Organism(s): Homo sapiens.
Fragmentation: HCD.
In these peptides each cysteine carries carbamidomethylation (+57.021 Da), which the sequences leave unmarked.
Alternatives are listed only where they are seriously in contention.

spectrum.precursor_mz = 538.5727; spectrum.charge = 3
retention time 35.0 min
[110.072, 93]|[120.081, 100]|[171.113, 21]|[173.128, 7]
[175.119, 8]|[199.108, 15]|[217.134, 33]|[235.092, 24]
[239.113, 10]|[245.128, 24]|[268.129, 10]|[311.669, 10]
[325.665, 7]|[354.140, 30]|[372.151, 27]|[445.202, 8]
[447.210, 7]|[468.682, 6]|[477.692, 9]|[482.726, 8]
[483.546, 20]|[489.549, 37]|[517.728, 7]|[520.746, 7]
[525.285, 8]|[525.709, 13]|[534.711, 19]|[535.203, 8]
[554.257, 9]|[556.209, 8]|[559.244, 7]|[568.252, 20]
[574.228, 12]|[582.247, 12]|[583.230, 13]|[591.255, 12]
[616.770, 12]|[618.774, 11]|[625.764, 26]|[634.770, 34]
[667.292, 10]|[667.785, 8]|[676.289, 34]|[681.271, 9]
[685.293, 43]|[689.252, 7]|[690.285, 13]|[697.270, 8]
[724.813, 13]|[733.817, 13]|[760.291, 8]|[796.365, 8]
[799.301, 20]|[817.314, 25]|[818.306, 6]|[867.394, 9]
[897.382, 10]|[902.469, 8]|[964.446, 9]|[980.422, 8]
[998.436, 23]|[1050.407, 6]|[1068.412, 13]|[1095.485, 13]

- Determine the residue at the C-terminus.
  Aspartate [D].

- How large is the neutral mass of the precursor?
  The calculation (m/z − 1.00728) × 3 returns 1612.696 Da.

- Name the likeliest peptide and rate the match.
  FPTSLGGHGADAMHTD 99%

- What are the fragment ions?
  110.072  imm. H
120.081  imm. F
171.113  internal-LG
199.108  internal-PT
217.134  a2+
235.092  y2+
239.113  internal-HT
245.128  b2+
354.140  y3-H2O+
372.151  y3+
468.682  y9-H2O++
477.692  y9++
489.549  y15+++
520.746  b11++
525.709  y11-H2O++
534.711  y11++
574.228  y5+
582.247  y12-H2O++
591.255  y12++
625.764  y13-H2O++
634.770  y13++
676.289  y14-H2O++
685.293  y14++
689.252  y6+
724.813  y15-H2O++
733.817  y15++
760.291  y7+
799.301  y8-H2O+
817.314  y8+
1050.407  y11-H2O+
1068.412  y11+